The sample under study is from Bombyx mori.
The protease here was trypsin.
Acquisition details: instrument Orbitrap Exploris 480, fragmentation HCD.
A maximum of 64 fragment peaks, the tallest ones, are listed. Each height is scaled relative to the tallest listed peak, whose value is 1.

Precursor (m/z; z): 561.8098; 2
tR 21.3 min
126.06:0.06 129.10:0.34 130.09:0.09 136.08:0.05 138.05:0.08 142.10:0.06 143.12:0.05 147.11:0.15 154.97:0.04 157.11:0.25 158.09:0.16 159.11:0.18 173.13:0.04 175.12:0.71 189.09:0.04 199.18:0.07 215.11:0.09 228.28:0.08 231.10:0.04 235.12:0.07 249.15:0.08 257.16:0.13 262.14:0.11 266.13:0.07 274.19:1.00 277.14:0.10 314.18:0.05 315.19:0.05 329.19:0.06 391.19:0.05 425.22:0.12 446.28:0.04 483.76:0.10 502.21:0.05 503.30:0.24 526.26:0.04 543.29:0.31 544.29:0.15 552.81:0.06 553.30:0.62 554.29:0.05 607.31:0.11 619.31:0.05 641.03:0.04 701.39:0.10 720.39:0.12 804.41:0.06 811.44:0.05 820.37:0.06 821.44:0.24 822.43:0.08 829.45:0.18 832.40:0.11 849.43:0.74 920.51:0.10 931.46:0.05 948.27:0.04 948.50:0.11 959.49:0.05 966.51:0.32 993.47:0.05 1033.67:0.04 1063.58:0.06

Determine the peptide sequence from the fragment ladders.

In neutral form, the 2+ precursor at m/z 561.8098 has a mass of 1121.605 Da.

y ions read from the C-terminal end; the starting point is water plus a proton (19.018):
y1 175.12: +156.10 = R
y2 274.19: +99.07 = V
y(n) 701.39: +427.20 = an unread stretch
y(n) 829.45: +128.06 = Q
y(n) 966.51: +137.06 = H
Delta mass, final y ion to intact peptide (MH+): 156.10 = R

b series | from N-terminus | start H+ (1.007):
b(n) 607.31: +606.30 = an unread stretch
b(n) 720.39: +113.08 = L/I
b(n) 849.43: +129.04 = E
b(n) 948.50: +99.07 = V
How far from the last b ion to MH+ minus water? 156.10 = R

Between the cleavages of b 607.31 and y 701.39, by the precursor mass: 185.08 = possibly A + N, or G + Q

Partial sequence: RHQ<gap 185.08>LEVR. I and L are not distinguished.

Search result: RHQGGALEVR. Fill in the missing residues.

GGA weighs 185.080, for the gap of 185.08.
The whole peptide comes to 1121.605 Da, against 1121.605 measured.

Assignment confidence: 0.99
Identified fragments: 175.12 is y1, 274.19 is y2, 701.39 is y7, 829.45 is y8, 966.51 is y9, 483.76 is y9(2+), 607.31 is b6, 720.39 is b7, 849.43 is b8, 425.22 is b8(2+), 948.50 is b9, 157.11 is y1-H2O, 158.09 is y1-NH3, 257.16 is y2-NH3, 811.44 is y8-H2O, 277.14 is b2-NH3, 832.40 is b8-NH3, 821.44 is a8, 552.81 is parent-H2O(2+), 553.30 is parent-NH3(2+), 266.13 is HQ internal